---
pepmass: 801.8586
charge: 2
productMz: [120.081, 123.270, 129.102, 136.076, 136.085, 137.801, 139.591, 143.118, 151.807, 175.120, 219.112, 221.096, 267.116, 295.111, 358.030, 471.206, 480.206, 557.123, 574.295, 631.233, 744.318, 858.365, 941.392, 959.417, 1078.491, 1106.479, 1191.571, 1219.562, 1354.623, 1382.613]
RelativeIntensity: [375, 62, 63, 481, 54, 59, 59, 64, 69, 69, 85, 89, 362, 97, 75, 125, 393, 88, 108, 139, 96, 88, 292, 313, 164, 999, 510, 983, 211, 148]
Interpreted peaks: imm. F (120.081), imm. Y (136.076), y2 (221.096), int YM-CO (267.116), int YM (295.111), b8-H2O^2+ (471.206), b8^2+ (480.206), b5 (631.233), b6 (744.318), b7 (858.365), b8-H2O (941.392), b8 (959.417), a9 (1078.491), b9 (1106.479), a10 (1191.571), b10 (1219.562)
ID: RDDEDINTFIYMA [confident, 99%]
PTMs: none
Monoisotopic mass: 1601.7032 Da
Precursor mass error: -0.3 ppm
Residues the ladder does not order: R1-D5, M12-A13

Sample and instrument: Species listed for the study: Spodoptera frugiperda and Trichoplusia ni. Recorded for this sample: strain: High Five; material: cells; extract: tryptic peptides, high pH reversed-phase prefractionated; method: MaxQuant Andromeda peak list, HCD FTMS. Proteolysis: trypsin. These are deconvoluted peaks, so an ion of higher charge, the precursor included, can appear at its 1+ m/z.